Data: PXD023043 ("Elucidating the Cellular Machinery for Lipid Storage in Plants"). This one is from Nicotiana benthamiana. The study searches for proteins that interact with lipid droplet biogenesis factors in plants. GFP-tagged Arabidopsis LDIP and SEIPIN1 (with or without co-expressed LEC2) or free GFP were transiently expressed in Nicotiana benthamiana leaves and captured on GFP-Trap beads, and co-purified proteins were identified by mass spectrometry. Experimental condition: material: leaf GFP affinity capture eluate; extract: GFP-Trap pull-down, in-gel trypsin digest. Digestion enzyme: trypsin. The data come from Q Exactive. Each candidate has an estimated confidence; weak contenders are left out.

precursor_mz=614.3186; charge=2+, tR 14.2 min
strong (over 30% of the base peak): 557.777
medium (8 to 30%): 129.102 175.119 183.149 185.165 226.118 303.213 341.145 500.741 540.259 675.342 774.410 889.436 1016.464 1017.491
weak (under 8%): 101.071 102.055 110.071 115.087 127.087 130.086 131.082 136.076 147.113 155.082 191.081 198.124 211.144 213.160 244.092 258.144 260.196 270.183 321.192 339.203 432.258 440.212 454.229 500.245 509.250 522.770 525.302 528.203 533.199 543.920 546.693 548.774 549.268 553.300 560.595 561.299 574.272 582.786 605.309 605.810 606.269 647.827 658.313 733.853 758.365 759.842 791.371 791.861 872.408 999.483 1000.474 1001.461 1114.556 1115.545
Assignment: LPQDVNEEKR
Reliability: almost certain
Bonds covered: 9 of 9
Peaks accounted for: [(175.119, "y1"), (303.213, "y2"), (432.258, "y3"), (561.299, "y4"), (675.342, "y5"), (774.410, "y6"), (889.436, "y7"), (1017.491, "y8"), (509.250, "y8++"), (1114.556, "y9"), (557.777, "y9++"), (211.144, "b2"), (339.203, "b3"), (454.229, "b4"), (553.300, "b5"), (658.313, "y5-NH3"), (872.408, "y7-NH3"), (999.483, "y8-H2O"), (1000.474, "y8-NH3"), (500.245, "y8-H2O++"), (500.741, "y8-NH3++"), (548.774, "y9-H2O++"), (549.268, "y9-NH3++"), (321.192, "b3-H2O"), (183.149, "a2"), (525.302, "a5"), (605.309, "precursor-H2O++"), (605.810, "precursor-NH3++"), (198.124, "PQ-CO internal"), (226.118, "PQ internal"), (244.092, "QD internal"), (258.144, "EK internal"), (341.145, "PQD internal"), (440.212, "PQDV internal"), (101.071, "imm Q"), (102.055, "imm E")]